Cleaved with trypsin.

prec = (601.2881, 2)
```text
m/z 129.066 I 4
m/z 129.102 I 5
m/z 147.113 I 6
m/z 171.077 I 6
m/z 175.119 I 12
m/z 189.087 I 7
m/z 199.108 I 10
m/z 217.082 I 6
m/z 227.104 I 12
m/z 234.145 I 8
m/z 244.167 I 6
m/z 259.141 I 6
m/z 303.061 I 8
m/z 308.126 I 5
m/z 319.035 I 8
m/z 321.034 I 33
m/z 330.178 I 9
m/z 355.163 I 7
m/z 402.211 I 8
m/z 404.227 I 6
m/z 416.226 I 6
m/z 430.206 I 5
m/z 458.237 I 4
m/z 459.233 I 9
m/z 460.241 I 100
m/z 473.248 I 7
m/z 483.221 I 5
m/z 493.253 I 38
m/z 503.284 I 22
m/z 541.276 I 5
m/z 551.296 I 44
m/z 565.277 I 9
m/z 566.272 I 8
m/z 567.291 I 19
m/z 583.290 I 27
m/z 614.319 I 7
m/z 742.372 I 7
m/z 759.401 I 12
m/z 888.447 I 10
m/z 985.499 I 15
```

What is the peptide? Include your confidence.
  TDPEQQPTASK 99%

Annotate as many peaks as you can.
- 129.102: y1-H2O
- 147.113: y1
- 189.087: a2
- 217.082: b2
- 234.145: y2
- 355.163: internal-PEQ
- 483.221: internal-PEQQ
- 493.253: y9++
- 503.284: y5
- 614.319: y6-NH3
- 742.372: y7-NH3
- 759.401: y7
- 888.447: y8
- 985.499: y9

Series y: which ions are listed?
y1, y2, y5, y7, y8 and y9.